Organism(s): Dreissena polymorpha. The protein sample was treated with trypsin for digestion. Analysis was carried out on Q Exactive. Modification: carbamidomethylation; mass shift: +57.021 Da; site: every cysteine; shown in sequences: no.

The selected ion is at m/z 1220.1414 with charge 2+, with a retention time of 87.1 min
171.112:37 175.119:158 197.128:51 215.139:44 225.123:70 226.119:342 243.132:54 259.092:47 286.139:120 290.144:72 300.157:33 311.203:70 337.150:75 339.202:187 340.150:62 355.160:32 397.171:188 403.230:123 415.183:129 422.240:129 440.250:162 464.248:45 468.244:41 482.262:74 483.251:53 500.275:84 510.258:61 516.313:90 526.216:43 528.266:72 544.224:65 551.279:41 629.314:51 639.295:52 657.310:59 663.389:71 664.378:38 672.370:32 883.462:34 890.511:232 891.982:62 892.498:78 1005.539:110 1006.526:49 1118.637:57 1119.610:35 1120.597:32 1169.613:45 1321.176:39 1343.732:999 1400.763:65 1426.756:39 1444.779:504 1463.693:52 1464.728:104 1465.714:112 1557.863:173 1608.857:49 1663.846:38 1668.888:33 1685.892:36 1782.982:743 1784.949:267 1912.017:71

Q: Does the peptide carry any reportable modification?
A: No.

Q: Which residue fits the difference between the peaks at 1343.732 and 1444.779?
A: The gap amounts to 101.047; the matching residue is threonine (T) at residue mass 101.048.

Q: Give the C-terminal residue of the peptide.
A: R, arginine.

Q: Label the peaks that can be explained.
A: y11 1343.732, y15 1782.982, y12 1444.779, int PQ 226.119, y7 890.511, b4-H2O 397.171, int PQI 339.202, y13 1557.863, int PQIT 440.250, y1 175.119, b4 415.183, y3 403.230, int LDG 286.139, y8 1005.539, y4 516.313, a5 500.275, int EPQ-H2O 337.150, y2 290.144, b5 528.266, y16 1912.017, y5 663.389, b2-H2O 225.123, b3-H2O 340.150, y15(2+) 891.982, b5-H2O 510.258, b6 657.310, b2 243.132, b6-H2O 639.295, a6 629.314, a2 215.139, int LEPQ 468.244, y12-H2O 1426.756, int GL 171.112, y14-NH3 1668.888, int GLE 300.157, y11(2+) 672.370, int EPQ 355.160

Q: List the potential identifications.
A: ELDGLEPQITPQIDNLFIIDR [99%]

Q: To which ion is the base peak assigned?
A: For m/z 1343.732, the assignment is y11: the last 11 residues (PQIDNLFIIDR), charge 1+.

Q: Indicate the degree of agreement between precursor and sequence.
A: Since the calculated m/z is 1220.1419, the error works out to -0.4 ppm.